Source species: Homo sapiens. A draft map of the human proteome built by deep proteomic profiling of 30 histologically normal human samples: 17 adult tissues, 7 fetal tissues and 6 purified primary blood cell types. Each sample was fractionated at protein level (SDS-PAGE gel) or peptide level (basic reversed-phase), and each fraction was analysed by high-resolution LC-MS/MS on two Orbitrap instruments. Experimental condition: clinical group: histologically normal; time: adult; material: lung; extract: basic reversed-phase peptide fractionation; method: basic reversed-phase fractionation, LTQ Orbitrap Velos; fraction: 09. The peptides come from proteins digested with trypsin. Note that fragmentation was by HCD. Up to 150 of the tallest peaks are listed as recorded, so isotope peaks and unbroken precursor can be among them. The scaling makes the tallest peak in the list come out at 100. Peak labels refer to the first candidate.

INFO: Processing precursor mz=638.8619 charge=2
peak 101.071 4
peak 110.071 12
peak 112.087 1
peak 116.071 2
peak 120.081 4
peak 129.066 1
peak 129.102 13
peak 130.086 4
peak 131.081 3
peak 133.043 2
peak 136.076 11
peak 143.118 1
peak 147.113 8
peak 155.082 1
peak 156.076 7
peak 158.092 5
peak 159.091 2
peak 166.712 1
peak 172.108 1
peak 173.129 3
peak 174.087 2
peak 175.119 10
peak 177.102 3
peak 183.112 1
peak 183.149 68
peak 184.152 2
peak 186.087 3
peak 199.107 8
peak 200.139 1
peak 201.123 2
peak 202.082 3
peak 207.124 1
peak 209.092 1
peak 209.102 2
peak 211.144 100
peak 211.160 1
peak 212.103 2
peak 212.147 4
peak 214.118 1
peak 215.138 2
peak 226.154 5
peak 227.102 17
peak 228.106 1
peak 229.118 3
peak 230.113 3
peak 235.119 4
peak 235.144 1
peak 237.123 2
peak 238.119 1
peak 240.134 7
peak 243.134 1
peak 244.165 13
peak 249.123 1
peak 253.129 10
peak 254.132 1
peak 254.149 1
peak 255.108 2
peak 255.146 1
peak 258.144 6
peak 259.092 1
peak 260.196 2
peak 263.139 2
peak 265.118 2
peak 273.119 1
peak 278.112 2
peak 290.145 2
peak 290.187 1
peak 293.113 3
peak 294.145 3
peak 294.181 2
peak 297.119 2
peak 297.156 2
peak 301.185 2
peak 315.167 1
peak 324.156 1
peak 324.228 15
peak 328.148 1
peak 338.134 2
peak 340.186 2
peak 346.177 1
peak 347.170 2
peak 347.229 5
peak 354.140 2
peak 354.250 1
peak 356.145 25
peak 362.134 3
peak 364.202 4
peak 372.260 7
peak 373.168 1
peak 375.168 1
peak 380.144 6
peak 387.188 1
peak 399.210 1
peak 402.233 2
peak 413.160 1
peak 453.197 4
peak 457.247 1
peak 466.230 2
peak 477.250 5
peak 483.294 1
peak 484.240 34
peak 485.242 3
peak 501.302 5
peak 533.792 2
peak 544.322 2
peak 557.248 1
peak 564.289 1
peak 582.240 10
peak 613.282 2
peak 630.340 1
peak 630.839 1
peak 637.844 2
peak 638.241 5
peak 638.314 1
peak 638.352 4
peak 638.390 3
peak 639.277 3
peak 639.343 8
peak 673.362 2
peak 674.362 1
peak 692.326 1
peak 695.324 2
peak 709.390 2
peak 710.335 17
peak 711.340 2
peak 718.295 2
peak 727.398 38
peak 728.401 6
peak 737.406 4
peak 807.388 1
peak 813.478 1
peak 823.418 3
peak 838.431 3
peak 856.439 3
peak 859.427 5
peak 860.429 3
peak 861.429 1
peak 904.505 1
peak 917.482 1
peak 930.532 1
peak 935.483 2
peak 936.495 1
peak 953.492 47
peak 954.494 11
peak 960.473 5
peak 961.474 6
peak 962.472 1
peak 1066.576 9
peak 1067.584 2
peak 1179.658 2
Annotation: y1 +K = 147.113 | y2 +P = 244.165 | y3 +K = 372.260 | y4 +E = 501.302 | y5 +E = 630.340 | y6 +P = 727.398 | y6(2+) = 364.202 | y7 +E = 856.439 | y8 +P = 953.492 | y8(2+) = 477.250 | y9 +L = 1066.576 | y9(2+) = 533.792 | y10 +L = 1179.658 | b2 +PL = 211.144 | b3 +L = 324.228 | y1-18 = 129.102 | y1-17 = 130.086 | y2-18 = 226.154 | y3-18 = 354.250 | y4-18 = 483.294 | y6-18 = 709.390 | y7-18 = 838.431 | y8-18 = 935.483 | a2 = 183.149 | internal PE-28 = 199.107 | internal PE-18 = 209.092 | internal PE = 227.102 | internal EK-18 = 240.134 | internal EK = 258.144 | internal EE = 259.092 | internal PEP = 324.156 | internal EPE-18 = 338.134 | internal LPE = 340.186 | internal EPE = 356.145 | internal EEK = 387.188 | internal PEPE = 453.197 | internal PEEK = 484.240 | internal PEPEE = 582.240 | internal PEPEEK = 710.335 | a2 M+1 = 184.152 | b2 M+1 = 212.147 | internal PE M+1 = 228.106 | internal PEEK M+1 = 485.242 | internal PEPEEK M+1 = 711.340 | y6 M+1 = 728.401 | y8-18 M+1 = 936.495 | y8 M+1 = 954.494 | y9 M+1 = 1067.584
Top hit: PLLPEPEEKPK
Estimated confidence: very strong
Next best: none
Mods: none | Chemical formula: C59H97N13O18 | Organism: Homo sapiens | Observed mass: 1275.709 Da